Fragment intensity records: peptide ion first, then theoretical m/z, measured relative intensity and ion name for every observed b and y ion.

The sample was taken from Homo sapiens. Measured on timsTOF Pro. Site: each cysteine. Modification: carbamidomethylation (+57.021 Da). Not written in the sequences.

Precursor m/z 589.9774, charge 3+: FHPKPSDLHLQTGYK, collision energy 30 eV
285.135 25 b2+
310.176 43 y2+
367.198 53 y3+
423.727 67 y7++
468.245 33 y4+
480.269 60 y8++
586.814 48 b10++
596.304 58 y5+
629.825 57 y11++
693.872 35 y12++
694.367 34 b6+
709.388 15 y6+
742.399 100 y13++
809.394 31 b7+
810.928 60 y14++
811.410 30 b14++
846.447 21 y7+
1161.590 13 y10+
1258.643 21 y11+

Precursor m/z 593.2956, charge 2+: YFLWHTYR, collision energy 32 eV
311.139 40 b2+
424.223 48 b3+
762.368 100 y5+
848.409 11 b6+
875.452 58 y6+
1022.521 25 y7+

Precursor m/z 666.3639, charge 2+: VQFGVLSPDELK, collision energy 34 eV
228.134 39 b2+
260.197 34 y2+
375.203 33 b3+
389.239 25 y3+
432.224 35 b4+
504.266 22 y4+
531.293 25 b5+
601.319 100 y5+
644.377 17 b6+
688.351 41 y6+
731.409 25 b7+
801.435 39 y7+
900.504 34 y8+
957.525 48 y9+
1072.531 12 b10+
1104.594 41 y10+

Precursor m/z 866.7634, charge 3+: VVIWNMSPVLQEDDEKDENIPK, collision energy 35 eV
244.166 45 y2+
312.228 32 b3+
357.250 62 y3+
471.293 40 y4+
498.307 24 b4+
600.335 29 y5+
612.350 57 b5+
715.362 43 y6+
730.331 57 y12++
743.391 49 b6+
843.457 42 y7+
884.934 50 y15++
928.450 66 y16++
972.500 25 y8+
993.970 44 y17++
1050.991 39 y18++
1144.031 100 y19++
1200.573 30 y20++
1202.554 15 y10+
1459.655 34 y12+

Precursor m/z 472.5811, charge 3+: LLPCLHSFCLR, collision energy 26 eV
341.671 16 y5++
410.200 71 y6++
448.234 40 y3+
466.742 31 y7++
484.259 28 b4+
546.758 70 y8++
595.284 100 y9++
595.302 29 y4+
651.826 11 y10++
682.334 51 y5+
819.393 31 y6+
932.477 21 y7+
1092.508 35 y8+

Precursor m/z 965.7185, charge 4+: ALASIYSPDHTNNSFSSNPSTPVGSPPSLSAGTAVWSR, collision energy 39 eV
343.198 77 b4+
360.195 71 y6++
424.225 64 y8++
448.230 62 y3+
456.282 74 b5+
467.741 100 y9++
547.299 52 y4+
616.325 65 y12++
618.336 92 y5+
619.345 91 b6+
664.852 68 y13++
706.377 59 b7+
719.383 34 y6+
776.405 18 y7+
834.939 79 y17++
847.442 45 y8+
853.394 91 b16++
896.910 56 b17++
934.474 93 y9+
953.932 45 b18++
1045.974 73 b20++
1096.498 65 b21++
1134.590 24 y11+
1194.559 43 b23++
1231.643 54 y12+
1266.585 44 b25++
1328.696 57 y13+
1472.749 45 y15+

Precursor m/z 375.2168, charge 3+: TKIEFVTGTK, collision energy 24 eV
305.182 98 y3+
406.230 100 y4+
472.277 63 b4+
505.298 73 y5+
619.345 41 b5+

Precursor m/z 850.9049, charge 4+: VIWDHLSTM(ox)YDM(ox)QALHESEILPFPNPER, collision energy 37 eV
401.214 37 y3+
428.719 48 y7++
485.261 33 y8++
612.310 100 y5+
651.325 42 b5+
759.378 19 y6+
764.409 42 b6+
851.441 16 b7+
856.431 73 y7+
969.515 15 y8+
987.448 25 b16++
1082.599 17 y9+
1160.006 27 b19++
1216.548 64 b20++
1273.091 25 b21++

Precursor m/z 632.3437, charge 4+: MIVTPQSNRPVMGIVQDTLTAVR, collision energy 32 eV
245.132 51 b2+
330.706 77 y6++
344.200 44 b3+
345.224 49 y3+
445.248 49 b4+
446.272 56 y4+
452.248 87 y8++
559.356 43 y5+
660.404 69 y6+
706.363 100 b13++
775.431 38 y7+
812.439 48 b15++
876.468 60 b16++
885.488 74 y16++
903.489 87 y8+
1002.558 36 y9+

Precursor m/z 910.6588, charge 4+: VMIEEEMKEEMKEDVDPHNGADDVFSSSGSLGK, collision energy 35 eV
231.116 28 b2+
231.140 6 y5++
344.200 17 b3+
404.250 17 y4+
435.222 14 y9++
461.272 38 y5+
473.243 11 b4+
548.304 26 y6+
602.285 8 b5+
635.336 14 y7+
720.834 13 y15++
722.368 34 y8+
754.346 21 b12++
789.363 18 y16++
818.867 23 b13++
837.890 100 y17++
869.436 33 y9+
876.380 33 b14++
895.403 17 y18++
925.915 28 b15++
968.505 8 y10+
983.428 58 b16++
990.463 15 b8+
1002.451 17 y20++
1066.972 12 y21++
1083.532 9 y11+
1100.484 16 b18++
1131.019 16 y22++
1198.559 9 y12+
1221.535 15 b21++
1269.596 5 y13+
1279.048 15 b22++
1336.562 11 b23++